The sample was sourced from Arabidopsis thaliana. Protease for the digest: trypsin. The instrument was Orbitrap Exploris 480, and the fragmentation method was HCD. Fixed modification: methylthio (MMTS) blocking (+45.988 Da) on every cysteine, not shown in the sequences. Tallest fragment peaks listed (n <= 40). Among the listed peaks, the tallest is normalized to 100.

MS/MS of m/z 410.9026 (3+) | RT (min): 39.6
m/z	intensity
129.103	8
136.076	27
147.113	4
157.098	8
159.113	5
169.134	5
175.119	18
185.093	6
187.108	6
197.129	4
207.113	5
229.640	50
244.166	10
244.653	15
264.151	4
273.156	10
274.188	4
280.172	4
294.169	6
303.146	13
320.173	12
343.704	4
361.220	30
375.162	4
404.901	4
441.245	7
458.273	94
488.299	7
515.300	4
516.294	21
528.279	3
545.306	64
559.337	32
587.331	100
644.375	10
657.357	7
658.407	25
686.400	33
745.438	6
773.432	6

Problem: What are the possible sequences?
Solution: YRPVAVSPSVR
Posterior probability: 99%
Other contenders: -

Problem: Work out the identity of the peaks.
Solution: 136.076 Imm-Y; 157.098 internal SP-CO; 159.113 internal VS-CO; 169.134 internal PV-CO; 175.119 y1+; 185.093 internal SP; 187.108 internal VS; 197.129 internal PV; 229.640 y4++; 264.151 y5-H2O++; 273.156 y5++; 274.188 y2+; 294.169 b5++; 303.146 b2-NH3+; 320.173 b2+; 343.704 b6++; 361.220 y3+; 404.901 precursor-H2O+++; 441.245 y4-NH3+; 458.273 y4+; 488.299 a4+; 516.294 b4+; 528.279 y5-NH3+; 545.306 y5+; 559.337 a5+; 587.331 b5+; 644.375 y6+; 658.407 a6+; 686.400 b6+; 745.438 a7+; 773.432 b7+

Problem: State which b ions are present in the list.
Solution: b2, b4, b5, b6 and b7.

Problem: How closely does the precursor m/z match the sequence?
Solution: A theoretical m/z of 410.9033 puts the error at -1.7 ppm.

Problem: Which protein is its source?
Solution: Methylcrotonoyl-CoA carboxylase subunit alpha, mitochondrial (MCCA, Q42523), residues 395 to 405 (other genes whose proteins hold it: 2).